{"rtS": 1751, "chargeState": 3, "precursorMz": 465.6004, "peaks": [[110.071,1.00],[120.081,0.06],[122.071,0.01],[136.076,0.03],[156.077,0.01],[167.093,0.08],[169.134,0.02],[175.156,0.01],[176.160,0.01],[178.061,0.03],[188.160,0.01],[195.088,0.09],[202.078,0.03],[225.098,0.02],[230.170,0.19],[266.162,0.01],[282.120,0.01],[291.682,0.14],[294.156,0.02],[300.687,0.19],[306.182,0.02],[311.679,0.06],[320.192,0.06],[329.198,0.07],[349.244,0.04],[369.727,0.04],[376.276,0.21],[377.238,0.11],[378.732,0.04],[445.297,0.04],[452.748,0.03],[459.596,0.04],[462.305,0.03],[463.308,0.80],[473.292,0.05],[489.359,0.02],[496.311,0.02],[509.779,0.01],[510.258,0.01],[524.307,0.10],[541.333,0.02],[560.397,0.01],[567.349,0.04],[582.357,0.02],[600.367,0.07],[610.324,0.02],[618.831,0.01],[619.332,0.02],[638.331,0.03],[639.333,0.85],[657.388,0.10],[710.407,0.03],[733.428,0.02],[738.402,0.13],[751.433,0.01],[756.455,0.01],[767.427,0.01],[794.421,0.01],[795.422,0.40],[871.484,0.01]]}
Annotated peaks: 110.07 is H immonium; 120.08 is F immonium; 167.09 is int. GH-28; 195.09 is int. GH; 225.10 is int. HS; 230.17 is tag ion; 282.12 is int. GHS; 291.68 is y3-18^2; 294.16 is int. VGH; 300.69 is y3^2; 320.19 is y4-18^2; 329.20 is y4^2; 349.24 is a1; 369.73 is y5-18^2; 376.28 is y1; 377.24 is b1; 378.73 is y5^2; 445.30 is y2-18; 459.60 is parent-18^3; 463.31 is y2; 496.31 is a2; 509.78 is y7^2; 510.26 is b7^2; 524.31 is b2; 582.36 is y3-18; 600.37 is y3; 639.33 is b3; 657.39 is y4; 710.41 is a4; 738.40 is b4; 756.46 is y5; 767.43 is a5; 795.42 is b5; 871.48 is y6
Matches:
#1 [+229.1629]-FFDVGHSK[+229.1629]: very strong
Theoretical neutral mass: 1393.7760 Da; Mass error: +2.4 ppm; Share of listed intensity explained: 90%; Cleavages seen: 7 of 7; Precursor neutral mass: 1393.779 Da

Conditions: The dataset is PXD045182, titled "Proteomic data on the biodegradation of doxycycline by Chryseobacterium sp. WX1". Organism of origin: Chryseobacterium sp. P567. Experimental condition: strain: WX1; material: cells; time: 24 h; medium: doxycycline degradation medium. Proteolysis: trypsin. Instrument: Orbitrap Exploris 480, HCD.